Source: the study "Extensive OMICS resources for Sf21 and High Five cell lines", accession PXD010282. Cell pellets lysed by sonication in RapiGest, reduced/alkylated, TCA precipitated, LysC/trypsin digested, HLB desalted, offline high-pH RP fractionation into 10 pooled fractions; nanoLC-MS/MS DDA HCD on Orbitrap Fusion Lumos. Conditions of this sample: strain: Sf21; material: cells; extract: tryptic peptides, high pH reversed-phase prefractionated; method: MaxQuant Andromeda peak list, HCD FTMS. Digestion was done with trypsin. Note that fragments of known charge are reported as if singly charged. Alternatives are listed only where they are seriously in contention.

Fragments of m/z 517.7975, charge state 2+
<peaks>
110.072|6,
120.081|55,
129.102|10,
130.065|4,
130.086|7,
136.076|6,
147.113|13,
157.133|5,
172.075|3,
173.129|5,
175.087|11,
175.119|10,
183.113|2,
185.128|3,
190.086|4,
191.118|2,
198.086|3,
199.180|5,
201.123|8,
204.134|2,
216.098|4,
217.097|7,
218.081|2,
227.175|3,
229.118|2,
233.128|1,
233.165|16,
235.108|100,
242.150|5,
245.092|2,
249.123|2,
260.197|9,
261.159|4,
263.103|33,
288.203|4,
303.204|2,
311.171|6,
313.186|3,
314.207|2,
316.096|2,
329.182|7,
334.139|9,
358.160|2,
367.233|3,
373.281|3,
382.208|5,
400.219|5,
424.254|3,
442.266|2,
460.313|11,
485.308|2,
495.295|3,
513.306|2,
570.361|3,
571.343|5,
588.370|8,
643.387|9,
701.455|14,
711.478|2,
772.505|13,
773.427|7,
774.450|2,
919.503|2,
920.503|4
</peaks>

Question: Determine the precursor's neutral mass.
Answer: 1033.580 Da, calculated as (m/z − 1.00728) × 2.

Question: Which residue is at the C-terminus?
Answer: Lysine (K)

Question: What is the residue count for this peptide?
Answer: It contains 9 residues.

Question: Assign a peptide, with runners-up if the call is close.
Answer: DFALQSLLK
Certainty: confident
Runners-up: none

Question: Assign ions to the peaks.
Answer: 120.08 -> imm. F; 129.10 -> y1-H2O+; 130.09 -> y1-NH3+; 147.11 -> y1+; 157.13 -> internal AL-CO; 173.13 -> internal SL-CO; 183.11 -> internal SL-H2O; 185.13 -> internal AL; 198.09 -> internal QS-H2O; 199.18 -> internal LL-CO; 201.12 -> internal SL; 216.10 -> internal QS; 227.18 -> internal LL; 235.11 -> a2+; 242.15 -> internal LQ; 245.09 -> b2-H2O+; 260.20 -> y2+; 263.10 -> b2+; 311.17 -> internal LQS-H2O; 313.19 -> internal ALQ; 314.21 -> internal SLL; 329.18 -> internal LQS; 334.14 -> b3+; 373.28 -> y3+; 400.22 -> internal ALQS; 442.27 -> internal LQSL; 460.31 -> y4+; 570.36 -> y5-H2O+; 571.34 -> y5-NH3+; 588.37 -> y5+; 701.46 -> y6+